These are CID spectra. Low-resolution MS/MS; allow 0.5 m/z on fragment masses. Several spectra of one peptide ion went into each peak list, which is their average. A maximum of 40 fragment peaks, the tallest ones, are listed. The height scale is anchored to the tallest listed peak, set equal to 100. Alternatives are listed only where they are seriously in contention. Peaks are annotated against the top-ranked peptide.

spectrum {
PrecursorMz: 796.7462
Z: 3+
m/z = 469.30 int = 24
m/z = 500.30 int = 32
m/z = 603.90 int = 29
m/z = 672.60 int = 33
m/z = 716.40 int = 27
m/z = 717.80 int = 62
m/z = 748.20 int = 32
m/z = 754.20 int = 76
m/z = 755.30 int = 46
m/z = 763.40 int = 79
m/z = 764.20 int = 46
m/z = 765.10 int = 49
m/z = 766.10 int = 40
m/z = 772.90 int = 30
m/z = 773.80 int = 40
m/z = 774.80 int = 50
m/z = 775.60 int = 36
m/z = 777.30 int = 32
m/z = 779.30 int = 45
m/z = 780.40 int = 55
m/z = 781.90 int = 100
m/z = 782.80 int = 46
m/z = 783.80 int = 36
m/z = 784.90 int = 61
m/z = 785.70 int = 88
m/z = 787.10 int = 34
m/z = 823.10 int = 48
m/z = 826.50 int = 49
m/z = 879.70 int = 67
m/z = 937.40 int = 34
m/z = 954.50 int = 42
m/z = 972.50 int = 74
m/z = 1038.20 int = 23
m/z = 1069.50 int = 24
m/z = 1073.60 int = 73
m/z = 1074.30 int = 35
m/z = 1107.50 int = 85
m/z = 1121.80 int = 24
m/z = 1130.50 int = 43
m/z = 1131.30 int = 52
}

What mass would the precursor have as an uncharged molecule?
A neutral mass of 2387.217 Da follows from (m/z − 1.00728) × 3.

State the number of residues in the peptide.
The peptide has 20 residues.

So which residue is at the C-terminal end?
Residue: arginine (R).

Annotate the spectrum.
500.30 is y4+, 603.90 is y10++, 672.60 is y11++, 716.40 is a6+ or y18+++, 717.80 is b12++, 754.20 is y19+++, 779.30 is y13++, 781.90 is b13++, 823.10 is y14++, 826.50 is y7+, 879.70 is y15++, 954.50 is y8+, 972.50 is y16++, 1038.20 is y17++, 1069.50 is y9+, 1073.60 is y18++, 1107.50 is b19++, 1121.80 is y19-H2O++, 1130.50 is y19++

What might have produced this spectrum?
#1 KNAMWLSTIHHDQPTKPLDR (confidence 0.99)